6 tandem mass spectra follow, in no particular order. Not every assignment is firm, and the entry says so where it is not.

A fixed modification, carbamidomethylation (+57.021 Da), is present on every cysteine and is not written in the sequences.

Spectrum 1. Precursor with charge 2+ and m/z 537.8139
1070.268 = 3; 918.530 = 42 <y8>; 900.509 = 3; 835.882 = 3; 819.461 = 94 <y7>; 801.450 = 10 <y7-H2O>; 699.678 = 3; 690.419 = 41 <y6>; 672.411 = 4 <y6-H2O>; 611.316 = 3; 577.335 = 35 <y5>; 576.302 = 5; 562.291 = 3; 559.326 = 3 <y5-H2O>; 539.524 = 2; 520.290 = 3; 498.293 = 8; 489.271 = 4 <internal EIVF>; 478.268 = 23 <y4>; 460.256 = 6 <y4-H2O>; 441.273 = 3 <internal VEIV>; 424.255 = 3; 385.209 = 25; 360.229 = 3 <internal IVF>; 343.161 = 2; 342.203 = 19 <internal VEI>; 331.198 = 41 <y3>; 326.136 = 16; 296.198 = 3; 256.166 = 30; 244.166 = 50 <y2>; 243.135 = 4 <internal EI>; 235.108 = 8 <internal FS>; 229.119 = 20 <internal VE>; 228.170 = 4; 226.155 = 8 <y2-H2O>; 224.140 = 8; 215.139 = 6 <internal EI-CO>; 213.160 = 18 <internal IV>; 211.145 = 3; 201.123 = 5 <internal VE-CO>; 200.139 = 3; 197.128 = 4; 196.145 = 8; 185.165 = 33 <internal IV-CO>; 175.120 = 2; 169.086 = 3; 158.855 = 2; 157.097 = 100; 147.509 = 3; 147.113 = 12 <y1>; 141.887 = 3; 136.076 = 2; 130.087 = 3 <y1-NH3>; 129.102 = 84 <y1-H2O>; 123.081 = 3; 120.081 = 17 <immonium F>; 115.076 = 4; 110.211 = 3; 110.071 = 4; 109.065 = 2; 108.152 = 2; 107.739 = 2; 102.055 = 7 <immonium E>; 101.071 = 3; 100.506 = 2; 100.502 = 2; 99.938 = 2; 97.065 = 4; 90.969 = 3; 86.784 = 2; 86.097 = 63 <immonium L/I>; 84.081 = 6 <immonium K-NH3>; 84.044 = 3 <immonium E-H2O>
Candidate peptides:
1. [Acetyl]-LVEIVFSPK as its M+1 isotope (strong, 90%)

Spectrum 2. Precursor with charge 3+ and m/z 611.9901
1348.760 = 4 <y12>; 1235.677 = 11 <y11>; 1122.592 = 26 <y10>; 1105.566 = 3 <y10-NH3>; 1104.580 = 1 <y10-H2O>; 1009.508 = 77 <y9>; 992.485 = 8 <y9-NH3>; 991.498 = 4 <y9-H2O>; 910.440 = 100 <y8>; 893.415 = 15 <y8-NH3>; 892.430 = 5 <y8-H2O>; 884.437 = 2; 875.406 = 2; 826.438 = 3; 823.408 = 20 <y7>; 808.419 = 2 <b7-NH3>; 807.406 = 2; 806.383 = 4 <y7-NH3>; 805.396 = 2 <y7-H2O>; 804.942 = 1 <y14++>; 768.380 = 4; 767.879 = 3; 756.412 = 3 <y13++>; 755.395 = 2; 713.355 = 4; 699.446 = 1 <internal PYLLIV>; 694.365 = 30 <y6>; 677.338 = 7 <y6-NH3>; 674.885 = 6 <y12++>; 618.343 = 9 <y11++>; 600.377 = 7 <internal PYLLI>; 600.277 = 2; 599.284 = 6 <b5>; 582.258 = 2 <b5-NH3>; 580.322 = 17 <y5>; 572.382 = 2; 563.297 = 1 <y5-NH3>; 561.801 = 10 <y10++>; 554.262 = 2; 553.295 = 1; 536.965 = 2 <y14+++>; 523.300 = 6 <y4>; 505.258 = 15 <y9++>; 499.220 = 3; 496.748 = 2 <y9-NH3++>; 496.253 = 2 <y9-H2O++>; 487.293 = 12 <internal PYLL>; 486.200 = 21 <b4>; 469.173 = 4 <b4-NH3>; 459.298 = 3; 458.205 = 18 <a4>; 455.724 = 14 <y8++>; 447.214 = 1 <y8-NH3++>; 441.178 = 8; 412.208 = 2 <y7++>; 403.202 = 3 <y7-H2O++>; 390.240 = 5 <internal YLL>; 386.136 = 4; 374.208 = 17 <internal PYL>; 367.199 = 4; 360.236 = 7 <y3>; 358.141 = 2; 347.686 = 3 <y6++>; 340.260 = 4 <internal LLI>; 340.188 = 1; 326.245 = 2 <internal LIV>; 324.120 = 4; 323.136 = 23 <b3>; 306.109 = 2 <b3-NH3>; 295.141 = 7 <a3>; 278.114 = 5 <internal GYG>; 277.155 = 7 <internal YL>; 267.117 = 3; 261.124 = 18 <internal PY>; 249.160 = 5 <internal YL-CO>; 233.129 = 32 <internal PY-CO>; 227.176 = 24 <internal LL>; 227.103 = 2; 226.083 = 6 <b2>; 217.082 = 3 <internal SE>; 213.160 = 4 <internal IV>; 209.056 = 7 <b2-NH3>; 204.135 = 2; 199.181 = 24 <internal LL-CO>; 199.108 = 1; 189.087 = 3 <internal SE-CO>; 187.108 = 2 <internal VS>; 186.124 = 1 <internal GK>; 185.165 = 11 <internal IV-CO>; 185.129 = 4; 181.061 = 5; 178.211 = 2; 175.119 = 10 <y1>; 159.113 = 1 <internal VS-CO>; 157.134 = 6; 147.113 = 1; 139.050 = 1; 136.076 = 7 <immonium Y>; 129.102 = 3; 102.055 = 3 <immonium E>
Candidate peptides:
1. [Glu->pyro-Glu]-ENPYLLIVSENGYGKR (very strong, 99%)

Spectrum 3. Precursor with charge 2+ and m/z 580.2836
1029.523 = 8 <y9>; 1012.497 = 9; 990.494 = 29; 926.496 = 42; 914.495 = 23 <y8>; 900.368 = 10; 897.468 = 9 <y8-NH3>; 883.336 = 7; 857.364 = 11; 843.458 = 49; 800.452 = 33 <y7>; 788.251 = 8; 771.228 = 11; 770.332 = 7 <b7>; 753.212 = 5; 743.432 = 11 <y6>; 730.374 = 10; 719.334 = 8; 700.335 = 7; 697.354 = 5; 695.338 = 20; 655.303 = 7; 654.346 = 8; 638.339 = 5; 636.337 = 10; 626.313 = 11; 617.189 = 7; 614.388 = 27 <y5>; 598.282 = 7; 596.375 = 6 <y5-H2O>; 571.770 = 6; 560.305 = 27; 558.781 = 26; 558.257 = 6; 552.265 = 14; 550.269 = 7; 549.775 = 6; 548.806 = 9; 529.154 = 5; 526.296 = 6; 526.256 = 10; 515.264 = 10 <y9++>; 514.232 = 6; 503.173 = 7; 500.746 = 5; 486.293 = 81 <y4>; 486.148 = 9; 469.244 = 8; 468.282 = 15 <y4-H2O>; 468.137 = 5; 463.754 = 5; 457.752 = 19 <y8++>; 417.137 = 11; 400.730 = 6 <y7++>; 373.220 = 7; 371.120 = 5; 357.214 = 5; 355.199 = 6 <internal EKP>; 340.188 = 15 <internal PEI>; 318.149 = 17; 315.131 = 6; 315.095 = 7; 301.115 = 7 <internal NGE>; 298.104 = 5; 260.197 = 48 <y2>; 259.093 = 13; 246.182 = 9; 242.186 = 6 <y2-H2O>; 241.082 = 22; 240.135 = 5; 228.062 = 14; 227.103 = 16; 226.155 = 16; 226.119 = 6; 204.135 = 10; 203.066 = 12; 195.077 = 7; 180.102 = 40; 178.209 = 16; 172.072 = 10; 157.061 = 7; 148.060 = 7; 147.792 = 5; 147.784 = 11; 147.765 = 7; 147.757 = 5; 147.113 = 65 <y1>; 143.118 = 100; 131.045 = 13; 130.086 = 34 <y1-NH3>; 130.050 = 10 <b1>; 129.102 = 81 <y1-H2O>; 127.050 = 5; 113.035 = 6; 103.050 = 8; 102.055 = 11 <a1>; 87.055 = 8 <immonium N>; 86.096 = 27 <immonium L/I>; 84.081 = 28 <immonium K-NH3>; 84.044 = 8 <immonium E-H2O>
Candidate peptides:
1. [Acetyl]-SDNGEKPEIK as its M+1 isotope (strong, 90%)

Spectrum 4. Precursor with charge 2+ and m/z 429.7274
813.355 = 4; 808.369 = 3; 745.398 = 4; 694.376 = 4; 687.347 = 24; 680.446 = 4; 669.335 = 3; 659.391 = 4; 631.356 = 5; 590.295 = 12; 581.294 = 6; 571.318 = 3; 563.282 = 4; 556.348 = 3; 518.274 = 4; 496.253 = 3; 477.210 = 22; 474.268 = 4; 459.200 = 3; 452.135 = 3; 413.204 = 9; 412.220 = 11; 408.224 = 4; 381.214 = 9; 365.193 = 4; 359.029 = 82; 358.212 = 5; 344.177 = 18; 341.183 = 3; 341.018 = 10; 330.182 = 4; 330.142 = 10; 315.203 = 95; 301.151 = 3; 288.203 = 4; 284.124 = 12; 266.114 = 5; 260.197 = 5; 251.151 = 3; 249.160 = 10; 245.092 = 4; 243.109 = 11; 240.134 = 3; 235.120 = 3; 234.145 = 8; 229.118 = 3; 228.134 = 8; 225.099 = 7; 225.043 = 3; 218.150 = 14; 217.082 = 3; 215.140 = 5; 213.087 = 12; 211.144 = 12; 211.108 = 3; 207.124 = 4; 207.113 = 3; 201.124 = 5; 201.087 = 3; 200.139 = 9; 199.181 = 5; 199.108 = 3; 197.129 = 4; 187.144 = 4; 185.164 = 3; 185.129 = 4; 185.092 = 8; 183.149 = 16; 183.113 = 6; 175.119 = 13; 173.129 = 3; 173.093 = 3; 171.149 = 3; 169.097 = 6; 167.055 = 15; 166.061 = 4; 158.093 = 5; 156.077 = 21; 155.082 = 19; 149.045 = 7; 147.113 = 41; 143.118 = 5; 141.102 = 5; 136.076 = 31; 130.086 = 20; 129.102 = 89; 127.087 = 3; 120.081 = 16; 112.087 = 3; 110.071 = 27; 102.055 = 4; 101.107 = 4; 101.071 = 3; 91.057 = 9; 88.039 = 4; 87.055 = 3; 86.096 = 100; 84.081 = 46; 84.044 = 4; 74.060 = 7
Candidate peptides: unknown

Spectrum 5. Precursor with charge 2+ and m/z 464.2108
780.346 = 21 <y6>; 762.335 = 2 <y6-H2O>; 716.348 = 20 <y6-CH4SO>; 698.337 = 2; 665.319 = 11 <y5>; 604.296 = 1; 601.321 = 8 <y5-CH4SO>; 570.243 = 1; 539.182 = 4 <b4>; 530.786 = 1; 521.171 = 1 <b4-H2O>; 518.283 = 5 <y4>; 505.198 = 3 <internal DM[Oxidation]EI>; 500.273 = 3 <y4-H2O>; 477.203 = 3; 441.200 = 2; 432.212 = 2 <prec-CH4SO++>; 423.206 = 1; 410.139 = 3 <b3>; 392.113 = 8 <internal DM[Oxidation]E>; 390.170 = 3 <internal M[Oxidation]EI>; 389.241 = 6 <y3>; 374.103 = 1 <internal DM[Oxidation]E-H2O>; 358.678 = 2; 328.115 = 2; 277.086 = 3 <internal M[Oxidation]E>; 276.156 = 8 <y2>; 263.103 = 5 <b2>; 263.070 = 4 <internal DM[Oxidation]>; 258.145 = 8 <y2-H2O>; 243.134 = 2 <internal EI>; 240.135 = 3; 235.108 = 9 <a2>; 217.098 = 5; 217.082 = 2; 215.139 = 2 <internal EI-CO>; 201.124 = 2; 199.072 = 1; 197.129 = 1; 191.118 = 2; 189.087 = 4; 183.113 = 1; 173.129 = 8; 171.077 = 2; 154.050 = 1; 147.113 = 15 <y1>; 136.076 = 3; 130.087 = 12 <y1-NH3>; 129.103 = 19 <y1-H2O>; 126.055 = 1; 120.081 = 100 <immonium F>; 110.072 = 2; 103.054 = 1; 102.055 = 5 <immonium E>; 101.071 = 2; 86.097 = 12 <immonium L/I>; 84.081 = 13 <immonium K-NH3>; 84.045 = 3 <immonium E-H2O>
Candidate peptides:
1. FDM[Oxidation]EIEK (very strong, 99%)

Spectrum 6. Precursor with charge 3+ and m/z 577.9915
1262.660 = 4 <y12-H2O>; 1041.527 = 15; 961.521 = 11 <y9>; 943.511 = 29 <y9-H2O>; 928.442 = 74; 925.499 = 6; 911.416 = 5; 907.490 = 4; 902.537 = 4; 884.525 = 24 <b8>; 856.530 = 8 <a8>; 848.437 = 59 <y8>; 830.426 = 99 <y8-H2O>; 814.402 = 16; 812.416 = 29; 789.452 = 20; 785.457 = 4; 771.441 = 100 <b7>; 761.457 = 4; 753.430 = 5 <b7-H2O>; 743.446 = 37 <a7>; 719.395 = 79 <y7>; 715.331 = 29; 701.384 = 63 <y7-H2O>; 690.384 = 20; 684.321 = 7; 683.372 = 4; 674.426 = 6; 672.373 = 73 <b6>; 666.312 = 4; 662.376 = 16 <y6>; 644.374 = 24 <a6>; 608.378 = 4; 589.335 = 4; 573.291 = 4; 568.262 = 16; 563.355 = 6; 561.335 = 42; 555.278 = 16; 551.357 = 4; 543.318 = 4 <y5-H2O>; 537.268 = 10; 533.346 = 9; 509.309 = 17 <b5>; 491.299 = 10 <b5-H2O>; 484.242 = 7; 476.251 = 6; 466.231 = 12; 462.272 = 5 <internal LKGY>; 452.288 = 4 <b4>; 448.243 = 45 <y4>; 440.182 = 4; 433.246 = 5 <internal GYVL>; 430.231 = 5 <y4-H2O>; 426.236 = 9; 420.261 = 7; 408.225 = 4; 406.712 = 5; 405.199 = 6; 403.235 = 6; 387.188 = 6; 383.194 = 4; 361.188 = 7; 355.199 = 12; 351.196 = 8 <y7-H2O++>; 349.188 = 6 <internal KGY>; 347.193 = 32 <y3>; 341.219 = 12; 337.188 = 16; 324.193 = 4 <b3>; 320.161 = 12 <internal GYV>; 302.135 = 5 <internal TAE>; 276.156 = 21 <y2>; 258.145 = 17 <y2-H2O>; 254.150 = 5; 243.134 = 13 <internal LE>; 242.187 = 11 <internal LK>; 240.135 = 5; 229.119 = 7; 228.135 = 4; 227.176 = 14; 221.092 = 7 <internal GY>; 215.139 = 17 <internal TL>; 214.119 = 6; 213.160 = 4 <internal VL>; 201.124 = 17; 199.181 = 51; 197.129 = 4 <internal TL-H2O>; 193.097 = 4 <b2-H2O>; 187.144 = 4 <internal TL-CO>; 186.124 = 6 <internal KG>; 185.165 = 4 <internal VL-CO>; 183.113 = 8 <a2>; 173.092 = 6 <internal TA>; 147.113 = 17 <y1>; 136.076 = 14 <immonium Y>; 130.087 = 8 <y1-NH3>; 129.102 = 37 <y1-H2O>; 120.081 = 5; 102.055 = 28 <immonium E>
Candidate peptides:
1. [Glu->pyro-Glu]-EVLKGYVLEGTLTAEK (very strong, 99%)

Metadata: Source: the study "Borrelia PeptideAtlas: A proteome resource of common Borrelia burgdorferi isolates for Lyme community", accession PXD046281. Biological source: Borreliella burgdorferi.